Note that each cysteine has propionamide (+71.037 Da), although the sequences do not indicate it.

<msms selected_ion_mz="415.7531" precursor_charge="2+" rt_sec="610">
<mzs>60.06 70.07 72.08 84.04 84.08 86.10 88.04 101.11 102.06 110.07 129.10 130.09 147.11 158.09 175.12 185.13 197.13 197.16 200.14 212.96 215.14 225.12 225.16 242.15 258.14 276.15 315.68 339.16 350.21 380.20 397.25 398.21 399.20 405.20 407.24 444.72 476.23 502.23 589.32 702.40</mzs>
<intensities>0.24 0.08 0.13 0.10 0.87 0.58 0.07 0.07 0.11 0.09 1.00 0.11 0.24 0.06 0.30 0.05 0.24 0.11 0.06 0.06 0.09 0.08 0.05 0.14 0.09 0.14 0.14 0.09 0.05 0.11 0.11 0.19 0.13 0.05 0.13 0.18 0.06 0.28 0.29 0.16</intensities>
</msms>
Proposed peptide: KIIAEEK (prob. 99%)
Elemental formula: C37H67N9O12
Precursor error: +0.9 ppm
Intensity explained: 57%
Backbone bonds with an ion: 6 of 6
Observed mass: 829.492 Da
Residues the ladder does not order: none
Ions assigned: 84.04 immonium E-H2O | 84.08 immonium K-NH3 | 86.10 immonium L/I | 101.11 a1 | 102.06 immonium E | 129.10 y1-H2O | 130.09 y1-NH3 | 147.11 y1 | 225.16 b2-NH3 | 258.14 y2-H2O | 276.15 y2 | 405.20 y3 | 407.24 prec-NH3++ | 476.23 y4 | 589.32 y5 | 702.40 y6

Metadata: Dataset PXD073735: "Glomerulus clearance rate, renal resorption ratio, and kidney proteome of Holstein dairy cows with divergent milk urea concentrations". The sample under study is from Bos taurus. The sample: strain: German Holstein; material: kidney cortex and medulla; medium: total mixed ration, 15% crude protein. The proteins had been digested by trypsin. Run on Q Exactive HF.